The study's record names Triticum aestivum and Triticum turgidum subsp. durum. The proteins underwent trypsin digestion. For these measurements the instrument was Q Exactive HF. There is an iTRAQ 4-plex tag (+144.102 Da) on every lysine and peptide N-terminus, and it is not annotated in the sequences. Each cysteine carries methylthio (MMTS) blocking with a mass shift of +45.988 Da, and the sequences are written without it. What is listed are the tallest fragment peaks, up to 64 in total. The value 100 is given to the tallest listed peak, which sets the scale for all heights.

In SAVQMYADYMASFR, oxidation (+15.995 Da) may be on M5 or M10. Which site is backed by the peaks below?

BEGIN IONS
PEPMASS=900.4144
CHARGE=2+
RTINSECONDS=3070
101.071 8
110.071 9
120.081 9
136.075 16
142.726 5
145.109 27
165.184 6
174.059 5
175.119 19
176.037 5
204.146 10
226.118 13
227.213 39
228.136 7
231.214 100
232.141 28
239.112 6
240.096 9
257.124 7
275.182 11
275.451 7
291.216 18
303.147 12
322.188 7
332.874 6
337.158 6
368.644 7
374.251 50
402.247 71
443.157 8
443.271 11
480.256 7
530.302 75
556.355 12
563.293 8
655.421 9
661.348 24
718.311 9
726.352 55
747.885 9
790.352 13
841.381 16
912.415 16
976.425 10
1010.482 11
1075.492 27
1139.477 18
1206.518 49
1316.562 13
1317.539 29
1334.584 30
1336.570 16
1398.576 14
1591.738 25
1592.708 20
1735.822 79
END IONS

The site turns out to be M10: SAVQMYADYM[Oxidation]ASFR. It is M10, and not M5, that fits b5 at 661.348, y6 at 790.352 and y9 at 1139.477.

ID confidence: confident
Explained peaks:
  101.071 immonium Q
  120.081 immonium F
  136.075 immonium Y
  145.109 intact tag
  175.119 y1
  204.146 a1
  232.141 b1
  275.182 a2
  322.188 y2
  374.251 a3
  402.247 b3
  480.256 y4
  530.302 b4
  563.293 y5-CH4SO
  661.348 b5
  726.352 y6-CH4SO
  790.352 y6
  841.381 y7-CH4SO
  912.415 y8-CH4SO
  976.425 y8
  1010.482 b8
  1139.477 y9
  1206.518 y10-CH4SO
  1334.584 y11-CH4SO
  1398.576 y11